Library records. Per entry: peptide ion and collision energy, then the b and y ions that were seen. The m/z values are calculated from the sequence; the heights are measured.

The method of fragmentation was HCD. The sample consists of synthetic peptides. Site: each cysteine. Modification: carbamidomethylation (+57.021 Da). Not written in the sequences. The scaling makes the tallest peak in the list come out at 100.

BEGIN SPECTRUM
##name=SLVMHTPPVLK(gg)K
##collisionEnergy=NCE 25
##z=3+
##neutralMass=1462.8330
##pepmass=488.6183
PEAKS
(632.366, 100%) (y10^2)
(795.509, 35%) (y6)
(201.123, 32%) (b2)
(502.335, 21%) (y3)
(698.456, 18%) (y5)
(398.258, 17%) (y6^2)
(517.311, 17%) (y8^2)
(582.832, 17%) (y9^2)
(896.556, 12%) (y7)
(669.339, 9%) (b6)
(389.251, 7%) (y2)
(601.403, 7%) (y4)
(147.113, 6%) (y1)
(688.908, 5%) (y11^2)
(300.192, 4%) (b3)
(432.226, 4%) (b8^2)
(335.173, 2%) (b6^2)
(349.732, 2%) (y5^2)
(383.699, 2%) (b7^2)
(962.513, 2%) (b9)
(251.671, 1%) (y3^2)
(448.782, 1%) (y7^2)
(568.291, 1%) (b5)
(766.392, 1%) (b7)
(1033.615, 1%) (y8)
END SPECTRUM

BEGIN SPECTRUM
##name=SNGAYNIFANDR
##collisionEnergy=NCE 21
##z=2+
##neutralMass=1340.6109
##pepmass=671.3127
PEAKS
(622.294, 100%) (y5)
(1012.485, 56%) (y8)
(849.421, 50%) (y7)
(475.226, 31%) (y4)
(735.378, 27%) (y6)
(330.141, 26%) (b4)
(720.331, 23%) (b7)
(1140.543, 22%) (y10)
(259.104, 16%) (b3)
(202.082, 15%) (b2)
(404.189, 14%) (y3)
(570.775, 14%) (y10^2)
(493.204, 11%) (b5)
(1083.522, 9%) (y9)
(290.146, 6%) (y2)
(867.400, 6%) (b8)
(607.247, 5%) (b6)
(175.119, 4%) (y1)
(506.746, 4%) (y8^2)
(627.797, 4%) (y11^2)
(938.437, 4%) (b9)
(1052.480, 2%) (b10)
(1167.506, 2%) (b11)
END SPECTRUM

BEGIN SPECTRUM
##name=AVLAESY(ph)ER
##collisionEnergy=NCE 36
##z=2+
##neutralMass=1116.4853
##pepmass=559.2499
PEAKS
(834.303, 100%) (y6)
(171.113, 55%) (b2)
(947.387, 55%) (y7)
(634.223, 52%) (y4)
(763.266, 24%) (y5)
(284.197, 21%) (b3)
(175.119, 19%) (y1)
(547.191, 9%) (y3)
(304.162, 4%) (y2)
(355.234, 3%) (b4)
END SPECTRUM

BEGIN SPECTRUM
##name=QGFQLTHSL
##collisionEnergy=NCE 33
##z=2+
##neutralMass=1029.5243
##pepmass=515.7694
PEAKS
(132.102, 100%) (y1)
(356.193, 83%) (y3)
(457.241, 65%) (y4)
(110.071, 64%) (H immonium)
(333.156, 63%) (b3)
(570.325, 57%) (y5)
(219.134, 31%) (y2)
(698.383, 30%) (y6)
(450.222, 25%) (b8^2)
(186.087, 17%) (b2)
(902.473, 17%) (y8)
(349.695, 9%) (y6^2)
END SPECTRUM

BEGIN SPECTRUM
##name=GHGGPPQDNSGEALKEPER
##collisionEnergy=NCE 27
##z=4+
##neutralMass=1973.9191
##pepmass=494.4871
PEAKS
(672.823, 100%) (y12^2)
(406.183, 60%) (b5)
(252.122, 37%) (b6^2)
(615.310, 34%) (y11^2)
(558.288, 24%) (y10^2)
(203.595, 17%) (b5^2)
(514.772, 15%) (y9^2)
(309.131, 14%) (b4)
(503.236, 13%) (b6)
(316.151, 12%) (b7^2)
(401.214, 10%) (y3)
(736.852, 10%) (y13^2)
(530.257, 8%) (y4)
(658.352, 6%) (y5)
(373.664, 5%) (b8^2)
(523.922, 5%) (y14^3)
(785.379, 5%) (y14^2)
(631.295, 4%) (b7)
(175.119, 3%) (y1)
(195.088, 3%) (b2)
(421.740, 3%) (y7^2)
(746.322, 3%) (b8)
(771.436, 3%) (y6)
(842.473, 3%) (y7)
(430.686, 2%) (b9^2)
(474.202, 1%) (b10^2)
END SPECTRUM

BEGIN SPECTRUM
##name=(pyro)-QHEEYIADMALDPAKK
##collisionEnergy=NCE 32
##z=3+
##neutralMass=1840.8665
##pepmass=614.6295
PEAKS
(443.298, 100%) (y4)
(670.247, 96%) (b5)
(969.395, 65%) (b8)
(742.446, 54%) (y7)
(507.183, 50%) (b4)
(671.409, 45%) (y6)
(783.331, 41%) (b6)
(558.325, 28%) (y5)
(988.513, 18%) (y9)
(249.098, 16%) (b2)
(873.486, 16%) (y8)
(784.340, 14%) (b14^2)
(854.368, 13%) (b7)
(1059.550, 13%) (y10)
(222.152, 11%) (y4^2)
(275.208, 11%) (y2)
(437.247, 10%) (y8^2)
(371.727, 9%) (y7^2)
(378.141, 9%) (b3)
(147.113, 8%) (y1)
(494.760, 7%) (y9^2)
(1100.435, 6%) (b9)
(346.245, 5%) (y3)
(427.688, 5%) (b7^2)
(1171.472, 5%) (b10)
(336.208, 4%) (y6^2)
(392.169, 4%) (b6^2)
(530.279, 4%) (y10^2)
(797.395, 3%) (y14^2)
(485.201, 2%) (b8^2)
(668.352, 2%) (y12^2)
(586.821, 1%) (y11^2)
(732.874, 1%) (y13^2)
(1399.583, 1%) (b12)
END SPECTRUM

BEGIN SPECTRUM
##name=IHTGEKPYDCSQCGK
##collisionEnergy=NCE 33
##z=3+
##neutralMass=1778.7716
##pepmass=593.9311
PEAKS
(251.150, 100%) (b2)
(765.322, 63%) (y13^2)
(1114.429, 57%) (y9)
(739.286, 26%) (y6)
(854.313, 24%) (y7)
(364.165, 22%) (y3)
(557.718, 20%) (y9^2)
(204.134, 16%) (y2)
(621.766, 15%) (y10^2)
(714.798, 15%) (y12^2)
(579.255, 13%) (y5)
(1017.376, 12%) (y8)
(352.198, 8%) (b3)
(147.113, 7%) (y1)
(492.223, 4%) (y4)
(538.262, 4%) (b5)
(833.851, 4%) (y14^2)
(521.254, 2%) (b9^2)
(666.357, 2%) (b6)
(686.287, 2%) (y11^2)
(1242.524, 2%) (y10)
(370.147, 1%) (y6^2)
(463.740, 1%) (b8^2)
(644.785, 1%) (b11^2)
(817.340, 1%) (b14^2)
END SPECTRUM

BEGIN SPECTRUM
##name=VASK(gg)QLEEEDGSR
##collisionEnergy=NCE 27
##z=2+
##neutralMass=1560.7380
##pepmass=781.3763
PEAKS
(696.323, 100%) (y11^2)
(934.411, 74%) (y8)
(1062.470, 72%) (y9)
(821.327, 56%) (y7)
(652.807, 39%) (y10^2)
(692.285, 32%) (y6)
(731.842, 28%) (y12^2)
(319.172, 27%) (y3)
(741.425, 18%) (b6)
(628.341, 17%) (b5)
(434.199, 14%) (y4)
(563.242, 14%) (y5)
(1391.640, 11%) (y11)
(500.283, 10%) (b4)
(870.468, 10%) (b7)
(171.113, 7%) (b2)
(175.119, 6%) (y1)
(999.511, 6%) (b8)
(258.145, 5%) (b3)
END SPECTRUM

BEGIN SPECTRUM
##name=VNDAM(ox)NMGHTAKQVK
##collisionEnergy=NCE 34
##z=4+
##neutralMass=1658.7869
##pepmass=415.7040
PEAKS
(434.754, 100%) (y8^2)
(674.420, 91%) (y6)
(329.146, 67%) (b3)
(147.113, 64%) (y1)
(557.295, 58%) (y10^2)
(400.183, 52%) (b4)
(246.181, 51%) (y2)
(573.372, 49%) (y5)
(500.274, 41%) (y9^2)
(868.500, 41%) (y8)
(406.243, 33%) (y7^2)
(630.813, 29%) (y11^2)
(214.119, 28%) (b2)
(374.240, 24%) (y3)
(502.335, 24%) (y4)
(811.478, 22%) (y7)
(337.713, 15%) (y6^2)
(661.261, 15%) (b6)
(482.899, 8%) (y13^3)
(547.218, 8%) (b5)
(666.332, 7%) (y12^2)
(999.540, 7%) (y9)
(723.845, 4%) (y13^2)
END SPECTRUM